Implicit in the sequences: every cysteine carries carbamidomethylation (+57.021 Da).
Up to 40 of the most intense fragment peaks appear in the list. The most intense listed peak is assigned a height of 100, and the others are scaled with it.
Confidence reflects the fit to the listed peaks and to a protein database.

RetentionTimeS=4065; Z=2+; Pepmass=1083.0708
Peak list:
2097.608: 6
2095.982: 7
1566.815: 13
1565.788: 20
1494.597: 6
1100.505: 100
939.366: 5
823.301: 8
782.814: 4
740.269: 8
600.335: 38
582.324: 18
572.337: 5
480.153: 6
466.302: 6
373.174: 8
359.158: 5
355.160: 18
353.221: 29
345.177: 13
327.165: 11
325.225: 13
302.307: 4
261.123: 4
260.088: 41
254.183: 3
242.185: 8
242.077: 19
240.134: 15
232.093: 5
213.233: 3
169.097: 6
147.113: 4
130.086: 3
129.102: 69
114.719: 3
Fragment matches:
147.113 → y1 +K
1100.505 → y9
1565.788 → y14
260.088 → b3 +DGS
373.174 → b4 +I
600.335 → b6 +KV
129.102 → y1-H2O
130.086 → y1-NH3
242.185 → y2-H2O
242.077 → b3-H2O
355.160 → b4-H2O
582.324 → b6-H2O
232.093 → a3
345.177 → a4
572.337 → a6
169.097 → PA internal
240.134 → PAA internal
261.123 → PY internal
325.225 → KVP internal
353.221 → PAAL internal
466.302 → PAALI internal
480.153 → CGFD internal
740.269 → PYCGFD internal
Interpretation: DGSIKVPAALIPYCGFDTIK
Confidence: 90%
Elemental formula: C99H157N23O29S
Backbone bonds with an ion: 5 of 19
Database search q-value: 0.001
From protein: Serine--tRNA ligase (serS, A0A0B7GRK3)
Order taken from the database: D1-S3, K5-V6, P7-I11, P12-I19

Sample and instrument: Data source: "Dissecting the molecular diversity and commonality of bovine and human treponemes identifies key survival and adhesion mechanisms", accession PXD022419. The sample: material: cell pellet. Peptides were generated by digestion with trypsin. The instrument was Q Exactive.